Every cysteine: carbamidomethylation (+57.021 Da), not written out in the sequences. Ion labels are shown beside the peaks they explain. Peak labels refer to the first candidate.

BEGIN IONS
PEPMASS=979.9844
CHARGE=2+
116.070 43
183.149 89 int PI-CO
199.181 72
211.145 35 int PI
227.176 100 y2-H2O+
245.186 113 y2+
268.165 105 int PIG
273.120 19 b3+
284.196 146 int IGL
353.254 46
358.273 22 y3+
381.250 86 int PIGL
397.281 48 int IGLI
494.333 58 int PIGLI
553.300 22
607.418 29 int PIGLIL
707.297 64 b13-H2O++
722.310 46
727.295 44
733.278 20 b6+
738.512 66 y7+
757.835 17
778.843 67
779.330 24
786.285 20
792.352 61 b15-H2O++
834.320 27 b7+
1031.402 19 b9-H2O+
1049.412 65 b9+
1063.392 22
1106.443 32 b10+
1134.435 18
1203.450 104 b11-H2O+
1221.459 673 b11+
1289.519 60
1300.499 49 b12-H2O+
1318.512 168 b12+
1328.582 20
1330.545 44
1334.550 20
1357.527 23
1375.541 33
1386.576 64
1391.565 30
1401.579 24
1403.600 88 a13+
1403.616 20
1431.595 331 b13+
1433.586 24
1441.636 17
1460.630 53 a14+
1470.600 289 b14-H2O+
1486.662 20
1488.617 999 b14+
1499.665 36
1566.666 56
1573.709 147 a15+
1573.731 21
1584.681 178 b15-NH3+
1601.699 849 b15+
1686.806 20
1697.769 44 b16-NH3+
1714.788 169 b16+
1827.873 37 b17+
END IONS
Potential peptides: {"SANYCHTSQGDPIGLILL": "99%"}
Modifications: only the fixed ones; Calculated monoisotopic mass: 1957.9568 Da; Precursor mass error: -1.3 ppm; Share of listed intensity explained: 85%; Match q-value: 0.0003; Organism: Homo sapiens; Precursor neutral mass: 1957.954 Da; Cleavage: one end was not made by the enzyme; Residues whose order the peaks leave open: S1-N3, Y4-H6, S8-Q9

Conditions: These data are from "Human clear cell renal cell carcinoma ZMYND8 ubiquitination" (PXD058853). Species: Homo sapiens. Conditions of this sample: strain: HEK293T; material: cell lysate immunoprecipitate; genotype: overexpression of tagged ZMYND8, ubiquitin and SPOP. Digestion of the proteins employed trypsin. Data were collected on LTQ Orbitrap Elite. Peaks come from MaxQuant's processed lists, in which most multiply charged fragments are given as 1+.